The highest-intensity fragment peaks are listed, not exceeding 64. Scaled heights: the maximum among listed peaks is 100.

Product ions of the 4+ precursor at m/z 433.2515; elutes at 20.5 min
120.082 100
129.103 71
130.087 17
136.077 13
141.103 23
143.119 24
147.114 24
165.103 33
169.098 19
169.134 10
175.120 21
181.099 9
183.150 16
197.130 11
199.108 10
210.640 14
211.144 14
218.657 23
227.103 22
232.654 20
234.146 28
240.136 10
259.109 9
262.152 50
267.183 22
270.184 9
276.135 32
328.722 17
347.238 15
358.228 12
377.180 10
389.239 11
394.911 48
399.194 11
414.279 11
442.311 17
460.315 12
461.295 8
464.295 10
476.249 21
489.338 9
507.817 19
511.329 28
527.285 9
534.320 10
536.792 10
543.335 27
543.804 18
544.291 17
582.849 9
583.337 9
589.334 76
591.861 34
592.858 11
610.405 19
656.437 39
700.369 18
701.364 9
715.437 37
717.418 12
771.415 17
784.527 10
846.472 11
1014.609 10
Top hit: LPRPPPPEMPESLK[Methyl]K
ID confidence: very likely, 85%
Other possibilities: anything else [long shot, 15%]
Modifications: methylation on K14
Calculated monoisotopic mass: 1728.9597 Da
Cleavages seen: 7 of 14
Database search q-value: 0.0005
Protein match: Solute carrier family 25 member 3 (SLC25A3, Q00325)
Precursor neutral mass: 1728.977 Da
Stretches of unproven order: L1-P2, R3-P4, P7-E8, P10-E11, S12-K14
Ion assignments:
129.10 y1-H2O
130.09 y1-NH3
147.11 y1
175.12 b3-H2O^2
183.15 a2
211.14 b2
232.65 b4^2
358.23 y6^2
464.30 b4
489.34 y4
536.79 y9^2
543.34 b5-H2O
715.44 y6
846.47 y7

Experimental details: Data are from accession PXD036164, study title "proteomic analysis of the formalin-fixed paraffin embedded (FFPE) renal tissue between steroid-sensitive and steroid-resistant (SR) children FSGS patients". Origin (species): Homo sapiens. Experimental condition: material: kidney biopsy, formalin-fixed paraffin-embedded; clinical group: focal segmental glomerulosclerosis (children). Proteins were digested with trypsin. Spectra were acquired by HCD fragmentation; the instrument was Q Exactive HF.